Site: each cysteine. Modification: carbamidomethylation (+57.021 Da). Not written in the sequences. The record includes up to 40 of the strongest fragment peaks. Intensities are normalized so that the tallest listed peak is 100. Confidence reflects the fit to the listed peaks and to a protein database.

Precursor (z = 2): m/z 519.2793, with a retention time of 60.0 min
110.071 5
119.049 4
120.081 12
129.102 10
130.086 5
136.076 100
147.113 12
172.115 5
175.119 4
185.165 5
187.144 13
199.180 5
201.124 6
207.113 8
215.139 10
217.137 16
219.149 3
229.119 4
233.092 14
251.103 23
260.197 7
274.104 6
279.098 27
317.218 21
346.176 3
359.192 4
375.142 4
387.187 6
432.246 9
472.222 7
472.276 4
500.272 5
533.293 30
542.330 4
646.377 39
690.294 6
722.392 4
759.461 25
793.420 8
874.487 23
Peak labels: 147.113: y1+ +K, 260.197: y2+ +L, 317.218: y3+ +G, 432.246: y4+ +D, 533.293: y5+ +T, 646.377: y6+ +L, 759.461: y7+ +I, 874.487: y8+ +D, 279.098: b2+ +YD, 129.102: y1-H2O+, 130.086: y1-NH3+, 251.103: a2+, 187.144: int. LT-CO, 201.124: int. DI-CO, 215.139: int. LT, 229.119: int. DI, 274.104: int. TDG, 387.187: int. LTDG, 136.076: imm Y
Top hit: YDILTDGLK - very strong
Mods: none
Chemical formula: C47H76N10O16
Cleavages seen: 8 of 8
Observed mass: 1036.544 Da

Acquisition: Proteins were proteolysed with trypsin. MS instrument: Orbitrap Exploris 480 | fragmentation: HCD.